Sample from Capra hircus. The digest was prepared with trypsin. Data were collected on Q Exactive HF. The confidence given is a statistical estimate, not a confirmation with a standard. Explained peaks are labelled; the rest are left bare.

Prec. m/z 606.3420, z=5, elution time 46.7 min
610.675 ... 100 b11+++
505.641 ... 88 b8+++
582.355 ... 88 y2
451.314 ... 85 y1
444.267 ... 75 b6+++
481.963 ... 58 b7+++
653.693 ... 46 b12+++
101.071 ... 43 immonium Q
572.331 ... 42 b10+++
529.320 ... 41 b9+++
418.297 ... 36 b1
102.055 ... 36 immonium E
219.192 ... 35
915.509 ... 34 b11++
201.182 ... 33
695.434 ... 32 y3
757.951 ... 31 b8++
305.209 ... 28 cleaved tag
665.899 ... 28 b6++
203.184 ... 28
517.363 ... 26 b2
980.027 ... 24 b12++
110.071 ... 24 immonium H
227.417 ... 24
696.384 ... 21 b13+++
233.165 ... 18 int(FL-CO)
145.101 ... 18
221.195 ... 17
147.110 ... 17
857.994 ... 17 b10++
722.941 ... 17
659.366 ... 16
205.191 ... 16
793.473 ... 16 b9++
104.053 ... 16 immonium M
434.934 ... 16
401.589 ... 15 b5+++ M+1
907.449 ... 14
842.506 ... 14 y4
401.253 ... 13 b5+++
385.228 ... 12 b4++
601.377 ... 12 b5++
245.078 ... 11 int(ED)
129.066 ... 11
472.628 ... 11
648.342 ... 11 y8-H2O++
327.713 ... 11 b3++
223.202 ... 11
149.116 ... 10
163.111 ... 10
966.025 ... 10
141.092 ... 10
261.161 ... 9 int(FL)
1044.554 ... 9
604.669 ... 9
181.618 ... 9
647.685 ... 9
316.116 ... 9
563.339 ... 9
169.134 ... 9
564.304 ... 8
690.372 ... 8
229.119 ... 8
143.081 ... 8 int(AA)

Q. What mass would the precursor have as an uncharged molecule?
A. In daltons, 3026.674, from (m/z − 1.00728) × 5.

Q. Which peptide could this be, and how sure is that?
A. (itraq8)-LVHDK(itraq8)ELAAEDEQVFLMK(itraq8)
ID confidence: 99%

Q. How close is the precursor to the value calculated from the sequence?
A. The calculated m/z comes out at 606.3449, for an error of -4.7 ppm.

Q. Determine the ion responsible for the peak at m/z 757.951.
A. Peak m/z 757.951 -> b8++: the first 8 residues (LVHDKELA), charge 2+.

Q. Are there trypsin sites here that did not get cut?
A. No cut occurred after K5, so the count is 1.